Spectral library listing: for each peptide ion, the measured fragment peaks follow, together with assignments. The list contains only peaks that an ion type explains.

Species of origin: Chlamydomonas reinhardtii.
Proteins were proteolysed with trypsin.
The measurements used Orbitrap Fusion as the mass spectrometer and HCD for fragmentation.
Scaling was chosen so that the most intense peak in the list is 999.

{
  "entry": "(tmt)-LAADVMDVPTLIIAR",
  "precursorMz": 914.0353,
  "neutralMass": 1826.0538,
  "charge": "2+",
  "mass": [175.119, 181.097, 199.108, 230.170, 246.155, 294.181, 312.192, 315.259, 343.254, 359.240, 386.297, 414.291, 425.276, 472.322, 485.329, 538.364, 585.407, 600.357, 699.426, 766.480, 783.511, 830.459, 882.579, 905.025, 945.493, 997.602, 1044.561, 1128.645, 1227.711, 1242.675, 1342.739, 1355.750, 1413.781, 1468.840, 1484.818],
  "intensity": [169, 56, 35, 375, 36, 52, 54, 184, 348, 42, 44, 296, 61, 45, 146, 27, 32, 671, 246, 25, 315, 134, 999, 125, 866, 181, 542, 273, 523, 82, 229, 60, 264, 36, 414],
  "ion": ["y1", "int. PT-H2O", "int. PT", "cleaved tag", "y2", "int. PTL-H2O", "int. PTL", "a1", "b1", "y3", "a2", "b2", "int. PTLI", "y4", "b3", "int. PTLII", "y5", "b4", "b5", "y7-NH3", "y7", "b6", "y8", "p-H2O++", "b7", "y9", "b8", "y10", "y11", "b10", "y12", "b11", "y13", "b12", "y14"]
}
Estimated probability: 99%

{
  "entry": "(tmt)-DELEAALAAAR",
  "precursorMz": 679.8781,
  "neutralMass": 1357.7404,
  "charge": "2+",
  "mass": [112.087, 143.081, 158.092, 175.119, 229.130, 230.170, 246.156, 300.166, 317.193, 327.203, 345.197, 371.202, 388.228, 446.247, 474.240, 501.315, 559.328, 572.352, 587.325, 643.389, 670.876, 688.371, 716.368, 772.434, 787.407, 858.441, 885.516, 971.529, 996.554, 1014.561, 1042.566, 1113.602, 1184.628],
  "intensity": [42, 40, 90, 514, 128, 301, 40, 109, 65, 41, 337, 67, 70, 109, 355, 44, 51, 97, 174, 362, 275, 68, 442, 317, 358, 999, 388, 375, 46, 477, 384, 277, 154],
  "ion": ["immonium R-NH3", "int. AA", "y1-NH3", "y1", "y2-NH3", "cleaved tag", "y2", "y3-NH3", "y3", "int. AALA", "b1", "y4-NH3", "y4", "a2", "b2", "y5", "a3", "y6", "b3", "y7", "p-H2O++", "a4", "b4", "y8", "b5", "b6", "y9", "b7", "y10-H2O", "y10", "b8", "b9", "b10"]
}
Estimated probability: 99%

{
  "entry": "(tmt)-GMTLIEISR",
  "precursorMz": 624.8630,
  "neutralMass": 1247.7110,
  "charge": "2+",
  "mass": [102.055, 158.092, 175.119, 230.170, 245.125, 287.192, 375.235, 390.237, 418.233, 519.285, 615.862, 617.355, 632.365, 727.450, 730.458, 745.456, 831.504, 846.493, 874.493, 962.532, 987.572, 1074.602],
  "intensity": [62, 78, 459, 476, 194, 78, 304, 62, 104, 187, 362, 115, 539, 95, 74, 438, 196, 67, 999, 113, 194, 254],
  "ion": ["immonium E", "y1-NH3", "y1", "cleaved tag", "y2-NH3", "b1", "y3", "a2", "b2", "b3", "p-H2O++", "y5", "b4", "b5-H2O", "y6", "b5", "y7", "a6", "b6", "y8", "b7", "b8"]
}
Estimated probability: 99%

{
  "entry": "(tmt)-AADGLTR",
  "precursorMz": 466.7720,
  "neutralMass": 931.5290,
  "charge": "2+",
  "mass": [112.087, 158.093, 175.119, 230.171, 244.094, 259.140, 273.212, 276.167, 301.207, 344.250, 372.246, 428.260, 429.247, 446.273, 457.768, 487.272, 543.291, 544.294, 561.302, 629.384, 632.338, 657.379, 730.432, 740.418, 758.423],
  "intensity": [52, 135, 471, 218, 14, 219, 72, 35, 115, 21, 79, 24, 31, 999, 129, 725, 34, 615, 55, 293, 145, 546, 54, 48, 191],
  "ion": ["immonium R-NH3", "y1-NH3", "y1", "cleaved tag", "int. ADG", "y2-NH3", "a1", "y2", "b1", "a2", "b2", "y4-H2O", "y4-NH3", "y4", "p-H2O++", "b3", "y5-H2O", "b4", "y5", "a5", "y6", "b5", "a6", "b6-H2O", "b6"]
}
Estimated probability: 99%

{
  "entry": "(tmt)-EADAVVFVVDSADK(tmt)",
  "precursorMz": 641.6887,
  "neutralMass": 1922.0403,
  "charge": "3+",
  "mass": [120.081, 171.149, 187.107, 199.143, 215.103, 219.149, 230.171, 247.144, 314.171, 346.215, 376.276, 461.241, 491.304, 545.279, 562.341, 616.314, 631.359, 649.373, 687.391, 715.384, 746.389, 764.400, 786.459, 814.453, 845.454, 863.469, 933.530, 944.526, 961.520, 1060.588, 1109.599],
  "intensity": [435, 23, 10, 18, 20, 63, 81, 72, 21, 12, 291, 20, 338, 69, 201, 196, 12, 323, 34, 666, 52, 510, 22, 999, 48, 338, 31, 11, 478, 107, 44],
  "ion": ["immonium F", "int. VV-CO", "int. VD-CO", "int. VV", "int. VD", "int. VF-CO", "cleaved tag", "int. VF", "int. VVD", "int. VVF", "y1", "int. FVVD", "y2", "b3", "y3", "b4", "y4-H2O", "y4", "a5", "b5", "y5-H2O", "y5", "a6", "b6", "y6-H2O", "y6", "a7", "y7-H2O", "b7", "b8", "y8"]
}
Estimated probability: 99%

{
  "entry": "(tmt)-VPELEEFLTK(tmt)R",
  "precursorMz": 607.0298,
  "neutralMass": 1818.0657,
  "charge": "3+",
  "mass": [102.055, 120.081, 175.119, 227.103, 230.171, 301.244, 329.239, 340.189, 447.293, 511.815, 515.353, 555.335, 601.029, 616.400, 632.877, 668.425, 697.400, 697.899, 729.486, 736.922, 737.418, 745.927, 797.458, 822.985, 876.551, 893.587, 898.511, 926.505, 1073.575, 1151.661, 1264.743],
  "intensity": [21, 82, 92, 22, 216, 185, 333, 14, 148, 117, 20, 85, 46, 84, 90, 60, 18, 18, 59, 14, 36, 999, 97, 48, 25, 20, 19, 161, 41, 18, 15],
  "ion": ["immonium E", "immonium F", "y1", "int. PE", "cleaved tag", "a1", "b1", "int. PEL", "y5++", "y6++", "y2-NH3", "b3", "p-H2O+++", "y3-NH3", "y8++", "b4", "y9++", "y9++ iso1", "y4-NH3", "y10-H2O++", "y10-NH3++", "y10++", "b5", "b10++", "y5-NH3", "y5", "a6", "b6", "b7", "y7", "y8"]
}
Estimated probability: 99%